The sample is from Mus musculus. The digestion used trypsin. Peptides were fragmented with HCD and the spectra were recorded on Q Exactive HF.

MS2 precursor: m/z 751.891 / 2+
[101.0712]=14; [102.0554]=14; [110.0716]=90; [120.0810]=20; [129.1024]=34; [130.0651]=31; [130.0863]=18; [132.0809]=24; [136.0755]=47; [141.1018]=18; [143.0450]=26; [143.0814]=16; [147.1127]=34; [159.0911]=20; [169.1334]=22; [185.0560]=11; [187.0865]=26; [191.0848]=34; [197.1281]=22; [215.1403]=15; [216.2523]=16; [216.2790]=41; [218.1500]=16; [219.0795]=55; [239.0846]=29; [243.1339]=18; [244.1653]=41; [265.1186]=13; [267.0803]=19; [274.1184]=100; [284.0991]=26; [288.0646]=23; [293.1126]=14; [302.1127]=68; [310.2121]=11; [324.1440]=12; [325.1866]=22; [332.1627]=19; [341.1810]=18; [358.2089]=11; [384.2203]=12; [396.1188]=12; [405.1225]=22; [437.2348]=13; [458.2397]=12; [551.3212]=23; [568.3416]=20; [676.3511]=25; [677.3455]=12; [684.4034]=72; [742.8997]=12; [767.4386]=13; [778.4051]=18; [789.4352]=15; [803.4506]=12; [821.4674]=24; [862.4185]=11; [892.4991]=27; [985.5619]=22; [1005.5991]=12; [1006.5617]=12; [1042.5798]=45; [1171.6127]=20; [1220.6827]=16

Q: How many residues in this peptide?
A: 14 residues in total.

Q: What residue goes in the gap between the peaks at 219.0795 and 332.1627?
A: The two peaks differ by 113.0832; this matches leucine or isoleucine (L/I), residue mass 113.0841.

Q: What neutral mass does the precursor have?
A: The value is 1501.767 Da, the product of (m/z − 1.00728) and 2.

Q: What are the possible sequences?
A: SMLEGPVLSAEIEK - 99%

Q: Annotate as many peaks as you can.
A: 147.1127 = y1, 676.3511 = y6, 789.4352 = y7, 985.5619 = y9, 1042.5798 = y10, 1171.6127 = y11, 219.0795 = b2, 332.1627 = b3, 129.1024 = y1-H2O, 130.0863 = y1-NH3, 191.0848 = a2, 102.0554 = immonium E

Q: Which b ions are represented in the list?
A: b2 and b3.

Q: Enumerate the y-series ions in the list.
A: y1, y6, y7, y9, y10 and y11.

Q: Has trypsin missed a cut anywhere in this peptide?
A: None present.